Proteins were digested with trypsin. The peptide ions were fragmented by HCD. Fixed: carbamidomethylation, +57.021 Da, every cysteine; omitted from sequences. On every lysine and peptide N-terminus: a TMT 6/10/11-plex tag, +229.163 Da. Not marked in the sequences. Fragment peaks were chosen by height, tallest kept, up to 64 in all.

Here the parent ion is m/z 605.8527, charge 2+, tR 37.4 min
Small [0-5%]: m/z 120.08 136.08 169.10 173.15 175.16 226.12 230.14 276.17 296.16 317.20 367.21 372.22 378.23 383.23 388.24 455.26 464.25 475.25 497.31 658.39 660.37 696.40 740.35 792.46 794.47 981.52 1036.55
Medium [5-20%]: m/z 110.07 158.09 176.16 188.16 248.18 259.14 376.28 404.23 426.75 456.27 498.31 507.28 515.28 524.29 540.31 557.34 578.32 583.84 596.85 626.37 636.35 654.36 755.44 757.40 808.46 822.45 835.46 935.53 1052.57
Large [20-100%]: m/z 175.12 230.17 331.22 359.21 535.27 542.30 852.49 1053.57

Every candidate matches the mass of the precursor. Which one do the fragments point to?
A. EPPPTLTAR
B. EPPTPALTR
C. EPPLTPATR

B
Tally of matched b and y ions: 8 for A, 13 for B and 10 for C.

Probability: 0.99
Assignments: {"158.09": "y1-NH3", "169.10": "int. PA", "175.12": "y1", "230.17": "intact tag", "259.14": "y2-NH3", "276.17": "y2", "296.16": "int. PPT", "331.22": "a1", "359.21": "b1", "372.22": "y3-NH3", "378.23": "y7^2", "383.23": "int. TPAL", "426.75": "y8^2", "456.27": "b2", "464.25": "int. PPTPA", "540.31": "y5-NH3", "557.34": "y5", "596.85": "prec-H2O^2", "626.37": "a4", "636.35": "b4-H2O", "654.36": "b4", "658.39": "y6", "755.44": "y7", "822.45": "b6", "835.46": "y8-NH3", "852.49": "y8", "935.53": "b7"}